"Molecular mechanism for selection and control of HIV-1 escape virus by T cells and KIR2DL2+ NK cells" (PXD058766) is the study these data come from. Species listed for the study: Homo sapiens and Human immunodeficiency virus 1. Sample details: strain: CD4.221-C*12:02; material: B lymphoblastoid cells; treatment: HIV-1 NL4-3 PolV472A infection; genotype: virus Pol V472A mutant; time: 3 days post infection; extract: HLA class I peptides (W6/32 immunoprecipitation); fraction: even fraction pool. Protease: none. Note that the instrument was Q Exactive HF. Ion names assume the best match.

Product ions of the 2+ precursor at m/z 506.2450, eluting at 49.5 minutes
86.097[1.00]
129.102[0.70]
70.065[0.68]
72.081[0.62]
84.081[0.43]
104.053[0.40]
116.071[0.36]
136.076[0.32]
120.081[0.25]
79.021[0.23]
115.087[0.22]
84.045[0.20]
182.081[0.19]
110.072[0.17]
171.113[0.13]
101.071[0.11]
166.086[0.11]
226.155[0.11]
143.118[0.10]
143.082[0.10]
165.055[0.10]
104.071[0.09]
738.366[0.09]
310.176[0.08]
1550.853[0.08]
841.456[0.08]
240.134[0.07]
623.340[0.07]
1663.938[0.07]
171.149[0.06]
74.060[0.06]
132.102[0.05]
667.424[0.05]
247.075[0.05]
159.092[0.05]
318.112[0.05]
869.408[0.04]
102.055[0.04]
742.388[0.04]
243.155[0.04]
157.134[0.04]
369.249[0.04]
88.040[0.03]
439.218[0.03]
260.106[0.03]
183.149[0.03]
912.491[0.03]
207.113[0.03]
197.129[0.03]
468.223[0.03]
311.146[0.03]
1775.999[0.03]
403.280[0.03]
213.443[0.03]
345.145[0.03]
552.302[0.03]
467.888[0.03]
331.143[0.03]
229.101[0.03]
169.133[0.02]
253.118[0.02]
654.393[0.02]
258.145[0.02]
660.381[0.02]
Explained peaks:
182.081 → y1 +Y
310.176 → y2 +K
439.218 → y3 +E
552.302 → y4 +L
623.340 → y5 +A
738.366 → y6 +D
869.408 → y7 +M
143.082 → b2 +AA
115.087 → a2
318.112 → int(AMD)
84.045 → imm E-H2O
84.081 → imm K-NH3
86.097 → imm L/I
88.040 → imm D
102.055 → imm E
104.053 → imm M
136.076 → imm Y
Proposed sequence: AAMDALEKY [99%]
Modified residues: none | Chemical formula: C44H70N10O15S | Mass error: +1.2 ppm | Share of listed intensity explained: 40% | Backbone bonds with an ion: 7 of 8 | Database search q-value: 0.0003 | Protein: Ribonuclease 3 (DROSHA, Q9NRR4) | Protein's organism: Homo sapiens | Residues whose order the peaks leave open: none
Probably mixed in: VAVGRALYY [z=2] - b2 171.113, y2 345.145, b7 667.424, y6 742.388, y7 841.456, y8 912.491